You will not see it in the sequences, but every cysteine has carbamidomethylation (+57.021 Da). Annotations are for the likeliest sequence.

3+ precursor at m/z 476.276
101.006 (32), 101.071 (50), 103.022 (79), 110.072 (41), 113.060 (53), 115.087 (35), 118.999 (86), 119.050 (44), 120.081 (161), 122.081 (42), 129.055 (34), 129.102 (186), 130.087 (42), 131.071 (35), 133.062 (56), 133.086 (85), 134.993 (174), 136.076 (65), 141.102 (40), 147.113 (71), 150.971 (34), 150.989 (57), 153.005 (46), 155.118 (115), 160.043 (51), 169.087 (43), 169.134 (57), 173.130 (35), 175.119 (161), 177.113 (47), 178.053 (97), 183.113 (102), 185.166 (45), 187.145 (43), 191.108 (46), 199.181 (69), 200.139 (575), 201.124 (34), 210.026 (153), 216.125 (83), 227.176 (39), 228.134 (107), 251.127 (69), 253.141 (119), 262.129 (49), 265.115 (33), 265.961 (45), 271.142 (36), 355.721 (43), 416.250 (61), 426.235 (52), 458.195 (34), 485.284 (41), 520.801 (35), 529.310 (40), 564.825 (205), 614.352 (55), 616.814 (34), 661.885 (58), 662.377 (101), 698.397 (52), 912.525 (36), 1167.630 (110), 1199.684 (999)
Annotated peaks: 175.119 y1, 529.310 y9++, 564.825 y10++, 1199.684 y11, 228.134 b2, 698.397 y6-NH3, 912.525 y8-NH3, 520.801 y9-NH3++, 200.139 a2, 101.071 imm Q
Rank 1: NIAAQTLGDLVRR (90%)
Elemental formula: C60H107N21O19
Calculated mass: 1425.8052 Da
Explained intensity: 39%
Bonds covered: 4 of 12
Protein: eIF-2-alpha kinase activator GCN1 (GCN1, P33892)
Organism: Saccharomyces cerevisiae
Order taken from the database: N1-I2, Q5-R12

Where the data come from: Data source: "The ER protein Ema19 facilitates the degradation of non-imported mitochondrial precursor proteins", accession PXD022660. Species listed for the study: Chlamydomonas reinhardtii and Saccharomyces cerevisiae. Sample details: material: cell lysate; medium: full medium with 2% glucose; extract: GFP-Trap co-immunoprecipitation, on-bead tryptic digest. Peptides were produced with trypsin as the protease. Instrument = Q Exactive HF. Peaks come from MaxQuant's processed lists, in which most multiply charged fragments are given as 1+.